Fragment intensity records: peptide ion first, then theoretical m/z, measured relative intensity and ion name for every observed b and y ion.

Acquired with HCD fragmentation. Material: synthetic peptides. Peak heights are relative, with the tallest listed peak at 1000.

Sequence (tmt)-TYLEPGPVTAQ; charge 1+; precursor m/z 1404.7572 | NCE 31
147.076 : 10 "y1+"
319.161 : 20 "y3+"
331.218 : 100 "b1+"
494.281 : 260 "b2+"
515.282 : 80 "y5+"
572.304 : 20 "y6+"
607.365 : 390 "b3+"
669.357 : 470 "y7+"
736.408 : 1000 "b4+"
798.399 : 30 "y8+"
833.461 : 90 "b5+"
890.482 : 160 "b6+"
987.535 : 20 "b7+"
1086.603 : 100 "b8+"
1187.651 : 70 "b9+"
1258.688 : 60 "b10+"

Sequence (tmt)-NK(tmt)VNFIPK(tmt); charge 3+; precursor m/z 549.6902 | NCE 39
237.168 : 50 "y2++"
344.213 : 40 "b1+"
351.239 : 120 "b2++"
376.276 : 120 "y1+"
400.773 : 80 "b3++"
457.795 : 520 "b4++"
473.328 : 1000 "y2+"
531.329 : 550 "b5++"
586.413 : 60 "y3+"
587.871 : 230 "b6++"
652.429 : 30 "y7++"
701.471 : 20 "b2+"
733.481 : 40 "y4+"
800.539 : 10 "b3+"
847.524 : 40 "y5+"
914.582 : 40 "b4+"
946.592 : 20 "y6+"
1061.651 : 40 "b5+"
1174.735 : 30 "b6+"

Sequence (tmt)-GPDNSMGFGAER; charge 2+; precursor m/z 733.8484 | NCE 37
175.119 : 956 "y1+"
287.192 : 378 "b1+"
304.162 : 44 "y2+"
375.199 : 44 "y3+"
384.244 : 22 "b2+"
432.220 : 89 "y4+"
499.271 : 933 "b3+"
579.289 : 89 "y5+"
613.314 : 178 "b4+"
636.310 : 156 "y6+"
700.346 : 289 "b5+"
767.350 : 111 "y7+"
831.387 : 178 "b6+"
854.383 : 156 "y8+"
888.408 : 444 "b7+"
968.425 : 1000 "y9+"
1035.477 : 133 "b8+"
1083.452 : 67 "y10+"
1092.498 : 178 "b9+"
1163.535 : 178 "b10+"
1180.505 : 200 "y11+"
1292.578 : 289 "b11+"

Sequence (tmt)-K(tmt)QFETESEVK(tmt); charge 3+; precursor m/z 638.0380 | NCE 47
294.218 : 300 "b1++"
358.247 : 450 "b2++"
376.276 : 1000 "y1+"
431.781 : 230 "b3++"
475.344 : 480 "y2+"
496.302 : 480 "b4++"
546.826 : 200 "b5++"
587.428 : 250 "b1+"
604.387 : 110 "y3+"
611.348 : 330 "b6++"
654.864 : 140 "b7++"
691.419 : 260 "y4+"
715.487 : 120 "b2+"
719.385 : 30 "b8++"
820.461 : 70 "y5+"
862.555 : 50 "b3+"
921.509 : 100 "y6+"
991.598 : 70 "b4+"
1050.552 : 30 "y7+"
1092.645 : 30 "b5+"
1197.620 : 30 "y8+"
1221.688 : 40 "b6+"
1437.763 : 20 "b8+"

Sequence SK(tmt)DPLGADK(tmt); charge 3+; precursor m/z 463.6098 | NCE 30
280.666 : 70 "b3++"
281.674 : 10 "y3++"
329.192 : 130 "b4++"
376.276 : 260 "y1+"
385.734 : 40 "b5++"
414.245 : 60 "b6++"
415.253 : 70 "y6++"
445.297 : 110 "b2+"
449.763 : 30 "b7++"
491.303 : 310 "y2+"
560.324 : 720 "b3+"
562.340 : 200 "y3+"
619.361 : 1000 "y4+"
657.377 : 100 "b4+"
732.445 : 90 "y5+"
770.461 : 50 "b5+"
827.482 : 10 "b6+"
829.498 : 10 "y6+"

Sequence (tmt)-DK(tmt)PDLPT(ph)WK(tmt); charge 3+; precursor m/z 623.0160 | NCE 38
345.197 : 80 "b1+"
351.731 : 70 "b2++"
376.276 : 100 "y1+"
400.258 : 10 "b3++"
457.771 : 1000 "b4++"
514.313 : 160 "b5++"
562.355 : 140 "y2+"
562.839 : 40 "b6++"
702.455 : 20 "b2+"
914.535 : 60 "b4+"
1027.619 : 20 "b5+"

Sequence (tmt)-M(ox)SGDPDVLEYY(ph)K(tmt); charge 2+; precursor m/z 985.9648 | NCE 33
376.276 : 390 "y1+"
377.206 : 190 "b1+"
464.238 : 70 "b2+"
521.259 : 40 "b3+"
619.305 : 270 "y2+"
636.286 : 1000 "b4+"
782.369 : 350 "y3+"
848.366 : 170 "b6+"
911.411 : 90 "y4+"
947.434 : 90 "b7+"
1024.495 : 210 "y5+"
1060.518 : 70 "b8+"
1123.564 : 260 "y6+"
1189.561 : 40 "b9+"
1335.644 : 940 "y8+"
1352.624 : 30 "b10+"
1507.692 : 60 "y10+"
1594.724 : 70 "y11+"

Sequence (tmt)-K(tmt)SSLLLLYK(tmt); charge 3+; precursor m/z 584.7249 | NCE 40
294.218 : 40 "b1++"
337.734 : 80 "b2++"
376.276 : 470 "y1+"
381.250 : 660 "b3++"
437.792 : 830 "b4++"
494.334 : 1000 "b5++"
539.339 : 760 "y2+"
550.876 : 490 "b6++"
587.428 : 60 "b1+"
607.418 : 130 "b7++"
652.423 : 500 "y3+"
674.460 : 40 "b2+"
688.950 : 10 "b8++"
761.492 : 100 "b3+"
765.507 : 330 "y4+"
874.576 : 190 "b4+"
878.591 : 110 "y5+"
987.660 : 210 "b5+"
991.675 : 30 "y6+"
1078.707 : 20 "y7+"
1100.744 : 120 "b6+"
1165.739 : 40 "y8+"
1213.828 : 50 "b7+"

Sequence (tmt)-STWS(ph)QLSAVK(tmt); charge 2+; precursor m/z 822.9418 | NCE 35
317.202 : 320 "b1+"
376.276 : 1000 "y1+"
418.250 : 350 "b2+"
475.344 : 340 "y2+"
546.381 : 240 "y3+"
604.329 : 230 "b3+"
633.413 : 500 "y4+"
874.556 : 170 "y6+"
1012.470 : 50 "b6+"

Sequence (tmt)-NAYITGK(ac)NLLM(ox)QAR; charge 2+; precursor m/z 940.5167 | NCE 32
175.119 : 280 "y1+"
246.156 : 80 "y2+"
344.213 : 650 "b1+"
374.215 : 160 "y3+"
415.250 : 820 "b2+"
510.290 : 110 "b7++"
521.250 : 30 "y4+"
567.311 : 50 "b8++"
578.314 : 1000 "b3+"
623.853 : 180 "b9++"
634.334 : 50 "y5+"
691.398 : 540 "b4+"
792.445 : 300 "b5+"
849.467 : 110 "b6+"
861.461 : 30 "y7+"
1019.572 : 120 "b7+"
1088.588 : 80 "y9+"
1133.615 : 160 "b8+"
1189.636 : 120 "y10+"
1246.699 : 190 "b9+"
1302.720 : 50 "y11+"

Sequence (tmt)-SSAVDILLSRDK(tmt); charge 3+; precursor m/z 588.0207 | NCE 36
317.202 : 60 "b1+"
367.722 : 40 "y4++"
376.276 : 200 "y1+"
404.234 : 40 "b2+"
424.264 : 40 "y5++"
475.271 : 110 "b3+"
480.806 : 30 "y6++"
491.303 : 140 "y2+"
537.348 : 1000 "y7++"
574.340 : 90 "b4+"
594.861 : 30 "y8++"
636.380 : 50 "b10++"
644.395 : 20 "y9++"
679.914 : 50 "y10++"
689.367 : 890 "b5+"
693.893 : 110 "b11++"
723.430 : 120 "y11++"
734.436 : 30 "y4+"
802.451 : 580 "b6+"
847.520 : 30 "y5+"
915.535 : 160 "b7+"
960.604 : 40 "y6+"
1028.619 : 20 "b8+"
1073.688 : 10 "y7+"
1188.715 : 30 "y8+"

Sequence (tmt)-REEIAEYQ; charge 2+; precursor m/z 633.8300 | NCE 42
147.076 : 1000 "y1+"
310.140 : 320 "y2+"
379.224 : 240 "b4++"
386.271 : 110 "b1+"
414.742 : 320 "b5++"
479.264 : 780 "b6++"
644.357 : 270 "b3+"
757.441 : 220 "b4+"
828.478 : 230 "b5+"
957.520 : 500 "b6+"

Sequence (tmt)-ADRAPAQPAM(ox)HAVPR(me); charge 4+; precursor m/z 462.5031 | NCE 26
189.135 : 40 "y1+"
286.187 : 240 "y2+"
286.671 : 80 "b3++"
297.180 : 350 "y5++"
322.190 : 40 "b4++"
370.697 : 100 "y6++"
385.256 : 590 "y3+"
402.213 : 40 "y11+++"
406.235 : 50 "b6++"
416.234 : 60 "b2+"
454.742 : 70 "y8++"
456.293 : 950 "y4+"
464.573 : 600 "b11+++"
470.264 : 1000 "b7++"
477.926 : 70 "y13+++"
488.252 : 350 "b12+++"
518.790 : 30 "b8++"
521.275 : 100 "b13+++"
554.309 : 750 "b9++"
593.352 : 400 "y5+"
602.816 : 50 "y11++"
627.827 : 690 "b10++"
638.335 : 30 "y12++"
696.356 : 30 "b11++"
740.387 : 40 "y6+"

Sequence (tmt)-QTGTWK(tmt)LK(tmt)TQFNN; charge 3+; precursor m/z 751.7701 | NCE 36
120.081 : 111 "immonium F"
133.061 : 111 "y1+"
247.104 : 148 "y2+"
358.229 : 1000 "b1+"
394.172 : 74 "y3+"
459.276 : 333 "b2+"
516.298 : 185 "b3+"
580.845 : 667 "b6++"
617.346 : 333 "b4+"
637.387 : 333 "b7++"
725.943 : 74 "y8++"
803.425 : 148 "b5+"
816.016 : 259 "b8++"
818.982 : 111 "y9++"
866.540 : 111 "b9++"
869.506 : 37 "y10++"
898.017 : 185 "y11++"
930.569 : 148 "b10++"
948.541 : 407 "y12++"
980.536 : 259 "y6+"
1093.620 : 148 "y7+"
1160.683 : 37 "b6+"